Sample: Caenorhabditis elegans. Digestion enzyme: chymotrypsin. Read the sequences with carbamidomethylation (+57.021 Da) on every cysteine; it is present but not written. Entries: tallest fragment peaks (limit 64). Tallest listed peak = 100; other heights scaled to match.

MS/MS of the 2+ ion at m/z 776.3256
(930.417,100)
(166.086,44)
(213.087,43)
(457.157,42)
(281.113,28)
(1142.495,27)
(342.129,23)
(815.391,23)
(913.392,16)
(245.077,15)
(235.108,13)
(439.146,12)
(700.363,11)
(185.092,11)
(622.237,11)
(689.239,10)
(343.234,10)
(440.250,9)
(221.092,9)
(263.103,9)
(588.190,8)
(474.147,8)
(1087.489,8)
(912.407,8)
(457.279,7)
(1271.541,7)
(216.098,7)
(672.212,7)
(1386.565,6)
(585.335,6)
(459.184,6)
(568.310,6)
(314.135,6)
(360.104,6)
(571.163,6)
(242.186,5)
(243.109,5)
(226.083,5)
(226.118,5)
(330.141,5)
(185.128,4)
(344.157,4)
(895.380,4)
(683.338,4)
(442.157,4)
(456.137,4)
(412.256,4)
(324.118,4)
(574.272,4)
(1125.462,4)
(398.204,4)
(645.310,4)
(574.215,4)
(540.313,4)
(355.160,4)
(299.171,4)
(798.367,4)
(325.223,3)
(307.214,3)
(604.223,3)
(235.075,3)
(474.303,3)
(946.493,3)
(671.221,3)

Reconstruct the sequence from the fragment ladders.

Neutral precursor mass: 1550.637 Da, from m/z 776.3256 at charge 2+.

With water plus a proton (19.018) as the starting point, the y ladder from the C-terminus reads:
y1 166.086: +147.068 = F
y2 281.113: +115.027 = D
y(n) 622.237: +341.124 = an unresolved gap
From the final y ion to the full peptide (MH+): 929.41 = an unresolved gap

With a proton (1.007) as the starting point, the b ladder from the N-terminus reads:
b2 242.186: +241.179 = possibly K + L/I (order not shown)
b3 343.234: +101.048 = T
b4 457.279: +114.045 = N
b5 585.335: +128.056 = Q
b6 700.363: +115.028 = D
b7 815.391: +115.028 = D
b8 930.417: +115.026 = D
b10 1142.495: +212.078 = possibly D + P (order not shown)
b11 1271.541: +129.046 = E
b12 1386.565: +115.024 = D
(MH+ - H2O) less the final b ion: 147.07 = F

So far the sequence reads (241.179 Da)TNQDDD(212.078 Da)EDF, with masses in place of the unread parts.

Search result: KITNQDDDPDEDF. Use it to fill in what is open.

241.179 = KI (calculated 241.179)
212.078 = PD (calculated 212.080)
Calculated mass 1550.637 Da; observed 1550.637 Da.

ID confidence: very high, 99%
Matched peaks:
* 166.09 = y1
* 281.11 = y2
* 622.24 = y5
* 242.19 = b2
* 343.23 = b3
* 457.28 = b4
* 585.34 = b5
* 700.36 = b6
* 815.39 = b7
* 930.42 = b8
* 1142.50 = b10
* 1271.54 = b11
* 1386.57 = b12
* 263.10 = y2-H2O
* 604.22 = y5-H2O
* 325.22 = b3-H2O
* 440.25 = b4-NH3
* 568.31 = b5-NH3
* 683.34 = b6-NH3
* 798.37 = b7-NH3
* 912.41 = b8-H2O
* 913.39 = b8-NH3
* 1125.46 = b10-NH3
* 185.09 = DP-CO internal
* 213.09 = DP internal
* 216.10 = TN internal
* 243.11 = NQ internal
* 245.08 = DE internal
* 324.12 = PDE-H2O internal
* 342.13 = PDE internal
* 344.16 = TNQ internal
* 360.10 = DED internal
* 457.16 = DPDE internal
* 459.18 = TNQD internal
* 474.15 = QDDD internal